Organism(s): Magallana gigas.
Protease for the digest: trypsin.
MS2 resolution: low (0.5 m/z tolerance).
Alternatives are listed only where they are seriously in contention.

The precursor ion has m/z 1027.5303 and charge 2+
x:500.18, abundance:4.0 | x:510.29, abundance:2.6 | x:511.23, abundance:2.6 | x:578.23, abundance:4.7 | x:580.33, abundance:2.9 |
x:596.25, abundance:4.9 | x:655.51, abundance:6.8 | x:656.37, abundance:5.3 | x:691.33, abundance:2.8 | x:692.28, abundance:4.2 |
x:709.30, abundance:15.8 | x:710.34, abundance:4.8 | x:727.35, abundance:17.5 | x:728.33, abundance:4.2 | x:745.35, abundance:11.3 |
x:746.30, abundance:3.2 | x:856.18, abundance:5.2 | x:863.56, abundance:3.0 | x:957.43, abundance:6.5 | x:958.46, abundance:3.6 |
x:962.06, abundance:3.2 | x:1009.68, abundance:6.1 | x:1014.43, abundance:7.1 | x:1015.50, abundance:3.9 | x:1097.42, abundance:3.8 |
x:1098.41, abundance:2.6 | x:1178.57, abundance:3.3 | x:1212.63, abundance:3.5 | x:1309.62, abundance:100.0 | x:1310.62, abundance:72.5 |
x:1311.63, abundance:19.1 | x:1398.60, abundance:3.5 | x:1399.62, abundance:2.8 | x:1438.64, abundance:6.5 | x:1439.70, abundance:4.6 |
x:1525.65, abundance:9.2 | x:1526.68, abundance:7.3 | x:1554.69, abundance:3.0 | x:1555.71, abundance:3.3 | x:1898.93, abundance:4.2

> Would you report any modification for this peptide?
None to report.

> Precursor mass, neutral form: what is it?
That works out to 2053.046 Da: (m/z − 1.00728) × 2.

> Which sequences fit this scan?
GGLTSLSEPPTGPGFGVRPDL (confident)

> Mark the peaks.
1309.62 y13
1310.62 y13 isotope
727.35 b8-H2O
745.35 b8
1525.65 y15
1014.43 y10
655.51 y13++
957.43 y9
1438.64 y14
1439.70 y14 isotope
728.33 b8-H2O isotope
500.18 y4
1015.50 y10 isotope
1097.42 b12
958.46 y9 isotope
1398.60 b15
1212.63 y12
1555.71 b17 isotope
746.30 b8 isotope
863.56 y17++
1554.69 b17
1399.62 b15 isotope
511.23 b6-H2O

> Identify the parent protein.
NADH dehydrogenase [ubiquinone] flavoprotein 2, mitochondrial (A0A8W8KH06), residues 227 to 247; it is shared, with other genes numbering 1.

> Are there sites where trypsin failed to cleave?
Missed sites: 0.

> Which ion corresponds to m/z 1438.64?
m/z 1438.64 is due to y14, that is, the last 14 residues (EPPTGPGFGVRPDL), charge 1+.